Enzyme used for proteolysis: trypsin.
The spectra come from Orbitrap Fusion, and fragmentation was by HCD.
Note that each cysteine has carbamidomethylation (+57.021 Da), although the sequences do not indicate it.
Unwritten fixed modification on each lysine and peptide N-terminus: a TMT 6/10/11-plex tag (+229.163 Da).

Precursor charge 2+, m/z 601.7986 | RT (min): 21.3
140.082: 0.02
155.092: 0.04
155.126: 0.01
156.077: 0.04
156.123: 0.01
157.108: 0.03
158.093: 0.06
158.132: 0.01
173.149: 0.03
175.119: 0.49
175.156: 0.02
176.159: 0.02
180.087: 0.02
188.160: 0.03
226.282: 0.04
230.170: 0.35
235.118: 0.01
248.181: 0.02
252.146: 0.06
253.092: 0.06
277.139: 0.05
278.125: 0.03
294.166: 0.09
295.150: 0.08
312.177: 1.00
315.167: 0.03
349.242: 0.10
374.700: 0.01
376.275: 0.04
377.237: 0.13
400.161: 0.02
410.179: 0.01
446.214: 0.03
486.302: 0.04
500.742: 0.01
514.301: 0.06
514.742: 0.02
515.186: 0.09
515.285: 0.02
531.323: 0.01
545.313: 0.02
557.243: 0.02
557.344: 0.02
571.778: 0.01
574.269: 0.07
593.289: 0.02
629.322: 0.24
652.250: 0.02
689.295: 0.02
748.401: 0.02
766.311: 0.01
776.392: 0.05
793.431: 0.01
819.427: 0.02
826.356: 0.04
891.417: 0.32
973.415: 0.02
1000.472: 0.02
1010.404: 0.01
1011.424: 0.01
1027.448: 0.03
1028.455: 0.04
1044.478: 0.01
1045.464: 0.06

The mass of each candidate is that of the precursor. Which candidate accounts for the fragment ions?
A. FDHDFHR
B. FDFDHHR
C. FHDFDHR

Option C: FHDFDHR. Matching b and y ions: 9 for A, 7 for B and 12 for C.

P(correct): 99%
Peak annotations:
y1-H2O	157.108
y1-NH3	158.093
y1	175.119
cleaved tag	230.170
int HD	253.092
y2-H2O	294.166
y2-NH3	295.150
y2	312.177
a1	349.242
b1	377.237
int HDF	400.161
y3-NH3	410.179
b5++	446.214
a2	486.302
b2	514.301
b6++	514.742
int HDFD	515.186
y4-NH3	557.243
y4	574.269
p-NH3++	593.289
b3	629.322
y5	689.295
b4	776.392
y6	826.356
b5	891.417